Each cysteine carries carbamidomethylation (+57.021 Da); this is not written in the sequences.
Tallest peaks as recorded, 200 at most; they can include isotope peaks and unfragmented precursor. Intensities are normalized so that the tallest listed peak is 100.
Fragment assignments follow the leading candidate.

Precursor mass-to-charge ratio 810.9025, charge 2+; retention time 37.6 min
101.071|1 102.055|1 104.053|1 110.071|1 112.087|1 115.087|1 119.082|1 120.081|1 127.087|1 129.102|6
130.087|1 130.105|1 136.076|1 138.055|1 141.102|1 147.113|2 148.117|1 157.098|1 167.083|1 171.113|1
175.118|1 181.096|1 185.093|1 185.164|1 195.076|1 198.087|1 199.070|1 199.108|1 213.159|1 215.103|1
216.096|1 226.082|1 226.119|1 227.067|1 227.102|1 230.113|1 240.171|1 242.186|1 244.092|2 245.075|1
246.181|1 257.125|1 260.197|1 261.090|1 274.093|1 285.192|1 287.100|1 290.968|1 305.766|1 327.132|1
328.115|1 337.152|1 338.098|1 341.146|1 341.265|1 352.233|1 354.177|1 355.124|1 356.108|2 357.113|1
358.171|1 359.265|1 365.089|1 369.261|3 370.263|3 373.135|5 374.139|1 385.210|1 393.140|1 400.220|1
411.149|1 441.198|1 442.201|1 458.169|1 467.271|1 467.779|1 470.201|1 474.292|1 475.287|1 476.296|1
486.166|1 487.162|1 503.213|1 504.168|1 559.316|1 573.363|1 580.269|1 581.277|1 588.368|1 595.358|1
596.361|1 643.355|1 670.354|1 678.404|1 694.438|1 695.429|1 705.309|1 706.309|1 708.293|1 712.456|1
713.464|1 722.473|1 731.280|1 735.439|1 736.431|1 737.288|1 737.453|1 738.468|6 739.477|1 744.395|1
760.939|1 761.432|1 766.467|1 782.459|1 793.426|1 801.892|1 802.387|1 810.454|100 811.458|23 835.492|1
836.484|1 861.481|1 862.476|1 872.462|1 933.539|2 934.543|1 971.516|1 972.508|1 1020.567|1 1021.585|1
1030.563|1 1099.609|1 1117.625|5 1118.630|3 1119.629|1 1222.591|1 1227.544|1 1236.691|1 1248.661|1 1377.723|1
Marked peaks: 147.113 y1 +K, 246.181 y2 +V, 475.287 y4 +TQ, 588.368 y5 +L, 735.439 y6 +F, 836.484 y7 +T, 933.539 y8 +P, 467.271 y8²⁺, 1020.567 y9 +S, 1117.625 y10 +P, 559.316 y10²⁺, 1248.661 y11 +M, 244.092 b2 +QD, 373.135 b3 +E, 129.102 y1-H2O, 130.087 y1-NH3, 1099.609 y10-H2O, 226.082 b2-H2O, 227.067 b2-NH3, 355.124 b3-H2O, 356.108 b3-NH3, 486.166 b4-H2O, 101.071 a1, 216.096 a2, 801.892 p-H2O²⁺, 102.055 E immonium, 104.053 M immonium, 120.081 F immonium, 130.105 y1-H2O iso1, 148.117 y1 iso1, 357.113 b3-NH3 iso1, 374.139 b3 iso1, 802.387 p-H2O²⁺ iso1, 934.543 y8 iso1, 1118.630 y10 iso1, 1119.629 y10 iso2
Possible identities:
* QDEMPSPTFLTQVK (secure, 99%)
Elemental formula: C71H113N17O24S
Precursor mass error: +2.4 ppm
Bond coverage: 11 of 13
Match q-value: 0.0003
Source protein: Apolipoprotein C-II (APOC2, P02655)
Species: Homo sapiens
Termini: one end was not made by the enzyme

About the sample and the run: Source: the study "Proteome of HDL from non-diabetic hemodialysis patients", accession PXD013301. The sample was prepared from Homo sapiens. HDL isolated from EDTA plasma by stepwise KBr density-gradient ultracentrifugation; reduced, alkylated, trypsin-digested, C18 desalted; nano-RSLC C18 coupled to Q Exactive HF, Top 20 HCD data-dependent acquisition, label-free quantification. Recorded for this sample: material: HDL from plasma; clinical group: healthy control (potential kidney donor). The protease used was trypsin.